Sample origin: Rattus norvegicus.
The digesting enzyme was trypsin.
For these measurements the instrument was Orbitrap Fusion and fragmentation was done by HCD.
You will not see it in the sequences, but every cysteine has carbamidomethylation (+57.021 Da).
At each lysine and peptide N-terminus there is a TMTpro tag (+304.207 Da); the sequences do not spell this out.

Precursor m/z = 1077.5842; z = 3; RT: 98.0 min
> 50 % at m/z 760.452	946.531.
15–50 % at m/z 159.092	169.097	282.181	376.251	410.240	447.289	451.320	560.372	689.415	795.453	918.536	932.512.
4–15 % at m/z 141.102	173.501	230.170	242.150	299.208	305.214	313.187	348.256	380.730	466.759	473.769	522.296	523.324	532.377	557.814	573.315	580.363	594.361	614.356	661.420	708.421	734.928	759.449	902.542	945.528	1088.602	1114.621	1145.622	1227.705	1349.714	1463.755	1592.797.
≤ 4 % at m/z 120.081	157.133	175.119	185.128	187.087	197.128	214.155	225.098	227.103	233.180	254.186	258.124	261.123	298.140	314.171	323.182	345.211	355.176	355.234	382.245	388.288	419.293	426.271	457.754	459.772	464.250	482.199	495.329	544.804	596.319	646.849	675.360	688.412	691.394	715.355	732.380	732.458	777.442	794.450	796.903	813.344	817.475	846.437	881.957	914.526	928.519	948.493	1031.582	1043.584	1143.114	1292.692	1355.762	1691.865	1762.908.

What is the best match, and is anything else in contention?
AALEAWPALQIAVENGFGGVHSQEK [0.99]

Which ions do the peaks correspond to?
imm. F at 120.08, internal PA-28 at 141.10, internal AL-28 at 157.13, imm. W at 159.09, internal PA at 169.10, internal AL at 185.13, internal LQ-28 at 214.16, internal HS at 225.10, internal LQ at 242.15, internal AW at 258.12, internal PAL at 282.18, tag ion at 305.21, internal ALQ at 313.19, internal ALE at 314.17, a1 at 348.26, internal AWP at 355.18, internal LQI at 355.23, b1 at 376.25, internal PALQ at 410.24, a2 at 419.29, internal ALQI at 426.27, b2 at 447.29, y1 at 451.32, y5-18^2+ at 457.75, y5^2+ at 466.76, internal HSQE at 482.20, internal PALQI at 523.32, a3 at 532.38, y7^2+ at 544.80, b3 at 560.37, y8^2+ at 573.32, y2 at 580.36, internal PALQIA at 594.36, y9^2+ at 646.85, a4 at 661.42, y10^2+ at 675.36, b4 at 689.42, y3-17 at 691.39, y3 at 708.42, y11^2+ at 732.38, a5 at 732.46, b5 at 760.45, y4-18 at 777.44, y4 at 795.45, y12^2+ at 796.90, y13^2+ at 846.44, y14^2+ at 881.96, a6 at 918.54, b6-18 at 928.52, y5 at 932.51, b6 at 946.53, y6 at 1031.58, b7 at 1043.58, y7 at 1088.60, b8 at 1114.62, y19^2+ at 1143.11, y8 at 1145.62, b9 at 1227.71, y9 at 1292.69, y10 at 1349.71, b10 at 1355.76, y11 at 1463.76, y12 at 1592.80, y13 at 1691.87, y14 at 1762.91

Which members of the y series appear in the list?
y1, y2, y3, y4, y5, y6, y7, y8, y9, y10, y11, y12, y13, y14 and y19.

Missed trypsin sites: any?
Missed sites: 0.

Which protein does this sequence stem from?
Pre-rRNA-processing protein TSR2 homolog (Tsr2, A0A8I5ZLR7), residues 19 to 43; the same sequence is also encoded elsewhere (other genes: 1).

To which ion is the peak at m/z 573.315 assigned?
The ion at m/z 573.315 is y8^2+, corresponding to the last 8 residues (GGVHSQEK), charge 2+.